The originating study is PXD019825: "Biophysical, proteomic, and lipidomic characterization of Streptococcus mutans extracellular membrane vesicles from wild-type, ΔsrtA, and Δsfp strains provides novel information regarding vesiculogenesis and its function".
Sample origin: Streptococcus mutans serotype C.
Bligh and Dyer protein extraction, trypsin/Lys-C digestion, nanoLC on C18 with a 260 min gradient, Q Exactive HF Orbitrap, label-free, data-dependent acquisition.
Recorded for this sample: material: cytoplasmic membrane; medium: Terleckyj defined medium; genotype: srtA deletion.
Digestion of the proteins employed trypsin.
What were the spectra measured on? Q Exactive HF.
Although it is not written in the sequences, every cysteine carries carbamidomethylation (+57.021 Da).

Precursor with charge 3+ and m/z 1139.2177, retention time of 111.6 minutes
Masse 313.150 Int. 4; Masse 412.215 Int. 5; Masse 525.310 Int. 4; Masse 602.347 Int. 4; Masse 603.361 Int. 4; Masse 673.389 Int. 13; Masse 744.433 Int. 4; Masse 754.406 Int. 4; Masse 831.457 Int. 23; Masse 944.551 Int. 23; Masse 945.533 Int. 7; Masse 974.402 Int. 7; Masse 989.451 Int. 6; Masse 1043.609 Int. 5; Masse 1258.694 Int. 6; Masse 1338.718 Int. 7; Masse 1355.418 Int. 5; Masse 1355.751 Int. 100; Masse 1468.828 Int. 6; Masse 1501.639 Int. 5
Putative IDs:
#1 DNTKGDKTEYSFDSGSTNLPSQVLSAALNLDK (confidence 0.90)
Modified residues: none
Cleavages seen: 11 of 31
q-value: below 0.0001
Protein: Foldase protein PrsA (prsA, Q8CVC6)
Position in protein: 180-211
Protein's organism: Streptococcus mutans
Precursor neutral mass: 3414.631 Da
Residues the ladder does not order: D1-E9, Y10-D13, S14-N18, S21-Q22, L28-K32
Fragment ions: 313.150 is internal-PSQ | 412.215 is internal-NLPS | 602.347 is y5+ | 673.389 is y6+ | 744.433 is y7+ | 831.457 is y8+ | 944.551 is y9+ | 974.402 is b18++ | 989.451 is b9+ | 1043.609 is y10+ | 1258.694 is y12+ | 1338.718 is y13-NH3+ | 1355.751 is y13+ | 1468.828 is y14+ | 1501.639 is b13+